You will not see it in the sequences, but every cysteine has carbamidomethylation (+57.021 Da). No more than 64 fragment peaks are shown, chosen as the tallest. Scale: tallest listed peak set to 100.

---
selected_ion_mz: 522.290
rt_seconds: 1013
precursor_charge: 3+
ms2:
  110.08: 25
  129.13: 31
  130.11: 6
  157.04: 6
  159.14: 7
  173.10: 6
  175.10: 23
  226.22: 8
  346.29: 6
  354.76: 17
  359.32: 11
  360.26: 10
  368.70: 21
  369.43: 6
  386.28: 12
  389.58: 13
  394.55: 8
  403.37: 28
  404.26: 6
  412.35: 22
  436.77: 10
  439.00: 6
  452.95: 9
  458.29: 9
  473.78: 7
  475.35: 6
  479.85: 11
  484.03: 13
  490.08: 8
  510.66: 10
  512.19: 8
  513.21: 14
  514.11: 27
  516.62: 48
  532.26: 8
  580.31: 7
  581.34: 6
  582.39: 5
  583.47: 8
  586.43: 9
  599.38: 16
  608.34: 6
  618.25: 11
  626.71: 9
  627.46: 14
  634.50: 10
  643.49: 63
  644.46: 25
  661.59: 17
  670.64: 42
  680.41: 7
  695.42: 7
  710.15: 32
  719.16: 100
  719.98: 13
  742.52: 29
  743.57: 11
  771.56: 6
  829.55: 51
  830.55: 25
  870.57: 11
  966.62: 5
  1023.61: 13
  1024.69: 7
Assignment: KPSSAAGHSVGQVLAR
Match probability: 99%
Modified residues: none
Chemical formula: C66H113N23O21
Theoretical neutral mass: 1563.8481 Da
Share of listed intensity explained: 67%
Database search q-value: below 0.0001
Protein: NLI interacting factor family phosphatase (TGME49_202550, S8F348)
Precursor neutral mass: 1563.848 Da
Order not fixed by the main ion series: L14-A15
Peak labels: 110.08 [Imm-H], 175.10 [y1], 226.22 [b2], 359.32 [y3], 368.70 [b8 2+], 389.58 [y12 3+], 403.37 [b9-H2O 2+ or b13 3+], 412.35 [b9 2+], 452.95 [b10-H2O 2+], 458.29 [y4], 479.85 [y15 3+], 484.03 [y9 2+], 516.62 [precursor-H2O 3+], 583.47 [y12 2+], 586.43 [y5], 599.38 [b7], 643.49 [y6], 644.46 [y6 isotope], 661.59 [y14-H2O 2+], 670.64 [y14 2+], 710.15 [y15-H2O 2+], 719.16 [y15 2+], 742.52 [y7], 743.57 [y7 isotope], 829.55 [y8], 830.55 [y8 isotope], 966.62 [y9], 1023.61 [y10], 1024.69 [y10 isotope]

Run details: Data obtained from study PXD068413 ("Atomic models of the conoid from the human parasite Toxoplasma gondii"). The specimen is from Toxoplasma gondii. The proteins were cleaved with trypsin. Instrument = Orbitrap Eclipse. Fragment tolerance: 0.5 m/z.